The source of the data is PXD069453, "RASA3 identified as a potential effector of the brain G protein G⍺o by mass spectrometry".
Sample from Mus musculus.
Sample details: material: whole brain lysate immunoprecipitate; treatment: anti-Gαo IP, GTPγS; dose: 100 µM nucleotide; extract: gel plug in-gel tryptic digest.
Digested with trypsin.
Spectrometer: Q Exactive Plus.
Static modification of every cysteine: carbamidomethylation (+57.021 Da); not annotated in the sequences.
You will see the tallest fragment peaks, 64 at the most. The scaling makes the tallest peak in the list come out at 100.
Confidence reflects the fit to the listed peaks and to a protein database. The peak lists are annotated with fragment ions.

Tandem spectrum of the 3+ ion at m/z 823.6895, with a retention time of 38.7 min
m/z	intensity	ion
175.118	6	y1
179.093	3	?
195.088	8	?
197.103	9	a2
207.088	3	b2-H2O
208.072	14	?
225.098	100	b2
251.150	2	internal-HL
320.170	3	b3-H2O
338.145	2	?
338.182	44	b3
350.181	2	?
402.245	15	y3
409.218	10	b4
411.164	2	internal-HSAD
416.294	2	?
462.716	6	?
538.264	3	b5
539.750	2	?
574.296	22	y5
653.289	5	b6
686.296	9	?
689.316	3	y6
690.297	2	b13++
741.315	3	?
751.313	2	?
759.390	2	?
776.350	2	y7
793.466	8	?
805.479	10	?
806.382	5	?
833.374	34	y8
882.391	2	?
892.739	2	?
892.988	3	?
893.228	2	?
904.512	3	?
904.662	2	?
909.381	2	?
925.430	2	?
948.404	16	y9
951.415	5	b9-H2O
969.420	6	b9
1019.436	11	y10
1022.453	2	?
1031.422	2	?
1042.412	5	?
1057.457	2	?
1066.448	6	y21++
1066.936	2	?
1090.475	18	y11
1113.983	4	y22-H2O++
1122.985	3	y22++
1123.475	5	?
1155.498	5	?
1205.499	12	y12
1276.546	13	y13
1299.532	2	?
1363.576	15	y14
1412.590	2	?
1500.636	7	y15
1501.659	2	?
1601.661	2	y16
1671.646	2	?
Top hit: SHLAEDSQTHSADAADGSDGDLNR
Estimated confidence: confident
Competing matches: none close
PTMs: none | Molecular formula: C96H149N33O44 | Mass error: +1.2 ppm | Explained intensity: 75% | Source protein: Ankyrin-2 (Ank2, Q8C8R3) | Species: Mus musculus | Observed mass: 2468.047 Da